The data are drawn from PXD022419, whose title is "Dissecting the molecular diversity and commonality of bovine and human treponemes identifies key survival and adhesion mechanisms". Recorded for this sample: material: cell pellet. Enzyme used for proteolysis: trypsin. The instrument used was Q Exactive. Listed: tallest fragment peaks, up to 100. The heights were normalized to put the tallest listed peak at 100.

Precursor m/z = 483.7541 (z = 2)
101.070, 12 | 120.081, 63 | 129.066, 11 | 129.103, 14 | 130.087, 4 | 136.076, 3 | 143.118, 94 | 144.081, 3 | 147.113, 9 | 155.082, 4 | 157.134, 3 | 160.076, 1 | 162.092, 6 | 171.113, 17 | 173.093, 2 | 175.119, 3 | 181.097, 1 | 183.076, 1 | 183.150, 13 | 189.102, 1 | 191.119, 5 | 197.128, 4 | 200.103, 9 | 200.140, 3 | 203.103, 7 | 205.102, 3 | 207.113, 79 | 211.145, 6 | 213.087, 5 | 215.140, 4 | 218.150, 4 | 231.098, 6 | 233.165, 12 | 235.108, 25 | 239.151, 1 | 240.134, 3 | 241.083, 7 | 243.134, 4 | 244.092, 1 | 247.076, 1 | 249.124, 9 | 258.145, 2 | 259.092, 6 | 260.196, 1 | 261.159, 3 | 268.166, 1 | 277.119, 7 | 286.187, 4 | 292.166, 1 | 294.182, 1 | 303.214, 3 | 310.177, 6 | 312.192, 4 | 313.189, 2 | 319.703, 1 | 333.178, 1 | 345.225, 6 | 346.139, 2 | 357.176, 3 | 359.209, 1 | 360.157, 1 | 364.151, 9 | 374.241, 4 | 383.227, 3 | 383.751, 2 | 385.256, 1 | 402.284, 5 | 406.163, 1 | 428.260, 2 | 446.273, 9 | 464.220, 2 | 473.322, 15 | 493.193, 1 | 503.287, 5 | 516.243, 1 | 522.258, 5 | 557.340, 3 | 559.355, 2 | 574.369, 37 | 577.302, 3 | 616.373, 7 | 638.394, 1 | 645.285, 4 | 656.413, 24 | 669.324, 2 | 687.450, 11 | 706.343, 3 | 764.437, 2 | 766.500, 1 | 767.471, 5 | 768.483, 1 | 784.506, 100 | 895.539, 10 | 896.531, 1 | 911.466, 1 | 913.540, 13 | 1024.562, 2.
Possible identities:
#1 FIEIMDAK (good, 90%)
Chemical formula: C44H71N9O13S
Monoisotopic mass: 965.4892 Da
Explained intensity: 15%
Bond coverage: 6 of 7
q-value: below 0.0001
Order taken from the database: F1-I2
Ions assigned: 120.081 -> imm F, 129.103 -> y1-18, 130.087 -> y1-17, 147.113 -> y1, 200.140 -> y2-18, 218.150 -> y2, 233.165 -> a2, 261.159 -> b2, 333.178 -> y3, 464.220 -> y4, 503.287 -> b4, 577.302 -> y5, 706.343 -> y6
Likely co-fragmented peptide: GLSFEEPLTAVRK (3+, m/z 482.94): 171.113 -> b2, 258.145 -> b3, 303.214 -> y2, 402.284 -> y3, 473.322 -> y4, 574.369 -> y5, 687.450 -> y6, 784.506 -> y7